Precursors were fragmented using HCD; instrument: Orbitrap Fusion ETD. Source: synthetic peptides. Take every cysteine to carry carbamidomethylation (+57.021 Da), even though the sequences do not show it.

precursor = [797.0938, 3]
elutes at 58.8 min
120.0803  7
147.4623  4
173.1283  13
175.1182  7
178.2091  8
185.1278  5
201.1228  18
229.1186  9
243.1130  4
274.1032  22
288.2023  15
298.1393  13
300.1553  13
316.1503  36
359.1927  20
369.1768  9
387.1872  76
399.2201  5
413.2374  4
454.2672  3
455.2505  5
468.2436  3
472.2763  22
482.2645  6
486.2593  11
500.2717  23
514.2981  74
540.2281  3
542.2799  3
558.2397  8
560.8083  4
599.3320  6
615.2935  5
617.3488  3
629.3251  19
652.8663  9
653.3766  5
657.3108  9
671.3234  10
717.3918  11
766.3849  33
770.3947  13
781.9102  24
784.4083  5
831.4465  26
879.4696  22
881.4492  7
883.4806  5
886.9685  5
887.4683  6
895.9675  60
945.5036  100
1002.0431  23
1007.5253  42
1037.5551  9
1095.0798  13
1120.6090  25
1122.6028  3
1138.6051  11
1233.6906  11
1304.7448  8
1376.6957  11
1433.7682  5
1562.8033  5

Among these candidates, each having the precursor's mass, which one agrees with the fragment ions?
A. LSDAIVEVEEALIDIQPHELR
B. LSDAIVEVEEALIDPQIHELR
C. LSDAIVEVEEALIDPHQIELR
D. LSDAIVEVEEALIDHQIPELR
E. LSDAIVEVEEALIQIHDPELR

LSDAIVEVEEALIQIHDPELR, labeled E.

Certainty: 0.99
Peak identities:
mz,ion
175.1182,y1
288.2023,y2
514.2981,y4
629.3251,y5
766.3849,y6
879.4696,y7
1007.5253,y8
1120.6090,y9
560.8083,y9++
1233.6906,y10
617.3488,y10++
1304.7448,y11
652.8663,y11++
1433.7682,y12
717.3918,y12++
1562.8033,y13
781.9102,y13++
831.4465,y14++
895.9675,y15++
945.5036,y16++
1002.0431,y17++
1037.5551,y18++
1095.0798,y19++
1138.6051,y20++
201.1228,b2
316.1503,b3
387.1872,b4
500.2717,b5
599.3320,b6
886.9685,y15-H2O++
298.1393,b3-H2O
369.1768,b4-H2O
482.2645,b5-H2O
173.1283,a2
359.1927,a4
472.2763,a5
185.1278,internal-AI
229.1186,internal-VE
274.1032,internal-SDA
300.1553,internal-DAI
399.2201,internal-DAIV
413.2374,internal-AIVE
653.3766,y11++ isotope
887.4683,y15-H2O++ isotope